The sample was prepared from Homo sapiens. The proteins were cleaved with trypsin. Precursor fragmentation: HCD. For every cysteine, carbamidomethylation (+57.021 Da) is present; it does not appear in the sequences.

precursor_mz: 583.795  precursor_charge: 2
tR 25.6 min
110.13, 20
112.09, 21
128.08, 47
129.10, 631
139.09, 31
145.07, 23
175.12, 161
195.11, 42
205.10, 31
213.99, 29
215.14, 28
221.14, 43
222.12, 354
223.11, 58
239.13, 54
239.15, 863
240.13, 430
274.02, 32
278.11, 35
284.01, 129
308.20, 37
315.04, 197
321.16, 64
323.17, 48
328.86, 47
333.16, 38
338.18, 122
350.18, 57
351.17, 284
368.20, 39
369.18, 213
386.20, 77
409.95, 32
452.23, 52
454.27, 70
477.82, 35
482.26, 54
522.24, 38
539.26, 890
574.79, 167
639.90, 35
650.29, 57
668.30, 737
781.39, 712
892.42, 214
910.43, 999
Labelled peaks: y1 = 175.12 | y2 = 338.18 | y3 = 452.23 | y4 = 539.26 | y5 = 668.30 | y6 = 781.39 | y7 = 910.43 | b3 = 386.20 | y2-NH3 = 321.16 | y4-NH3 = 522.24 | y5-H2O = 650.29 | y7-H2O = 892.42 | b2-H2O = 239.15 | b2-NH3 = 240.13 | b3-H2O = 368.20 | b3-NH3 = 369.18 | b4-NH3 = 482.26 | parent-H2O++ = 574.79 | internal-NY = 278.11 | R-NH3 immonium = 112.09
Best candidate: QKELESNYR
Reliability: near certain, 99%
Modifications: none | Explained intensity: 71% | Bonds covered: 7 of 8 | Precursor neutral mass: 1165.575 Da | Residues whose order the peaks leave open: Q1-K2